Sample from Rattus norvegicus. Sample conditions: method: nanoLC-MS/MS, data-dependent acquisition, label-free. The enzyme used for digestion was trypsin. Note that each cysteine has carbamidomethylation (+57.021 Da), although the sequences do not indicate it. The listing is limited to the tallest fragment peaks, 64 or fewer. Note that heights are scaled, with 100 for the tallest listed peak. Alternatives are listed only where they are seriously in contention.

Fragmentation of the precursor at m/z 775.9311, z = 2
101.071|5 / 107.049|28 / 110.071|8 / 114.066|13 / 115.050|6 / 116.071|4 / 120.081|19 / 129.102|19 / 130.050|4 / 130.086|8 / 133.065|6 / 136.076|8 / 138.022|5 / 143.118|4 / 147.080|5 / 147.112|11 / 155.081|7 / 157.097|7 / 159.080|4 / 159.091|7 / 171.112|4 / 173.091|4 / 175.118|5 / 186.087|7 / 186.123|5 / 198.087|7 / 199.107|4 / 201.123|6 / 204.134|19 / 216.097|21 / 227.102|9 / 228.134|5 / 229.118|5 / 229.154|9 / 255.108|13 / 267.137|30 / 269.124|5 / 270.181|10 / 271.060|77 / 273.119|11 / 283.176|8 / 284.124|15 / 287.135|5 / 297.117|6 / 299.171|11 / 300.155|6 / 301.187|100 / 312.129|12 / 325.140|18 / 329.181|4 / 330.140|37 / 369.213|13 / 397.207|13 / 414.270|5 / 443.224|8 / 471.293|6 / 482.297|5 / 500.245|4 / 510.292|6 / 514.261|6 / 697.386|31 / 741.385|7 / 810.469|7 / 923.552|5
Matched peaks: y(1) (147.112), y(2) (204.134), y(3) (301.187), y(4) (414.270), y(5) (471.293), y(7) (697.386), y(8) (810.469), y(9) (923.552), b(1) (115.050), b(2) (216.097), b(3) (273.119), b(4) (330.140), b(5) (443.224), b(6) (500.245), b(8) (741.385), y(1)-18 (129.102), y(1)-17 (130.086), y(2)-18 (186.123), y(3)-18 (283.176), b(2)-18 (198.087), b(3)-18 (255.108), b(4)-18 (312.129), int(GL-28) (143.118), int(PG) (155.081), int(GL) (171.112), int(GQ) (186.087), int(PE-28) (199.107), int(PE) (227.102), int(GGL) (228.134), int(PEG) (284.124), int(LGQ) (299.171), int(EGL) (300.155), int(TGGL) (329.181), int(LPEG) (397.207), Imm-Q (101.071)
Proposed peptides:
#1 [Carbamyl]-ATGGLGQLLPEGLPGK | very likely, 90%
Mods: carbamylation on the N-terminus
Molecular formula: C68H115N19O22
Calculated mass: 1549.8464 Da
Mass error: +0.8 ppm
Share of listed intensity explained: 57%
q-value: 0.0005
Observed mass: 1549.848 Da
Order not fixed by the main ion series: P10-E11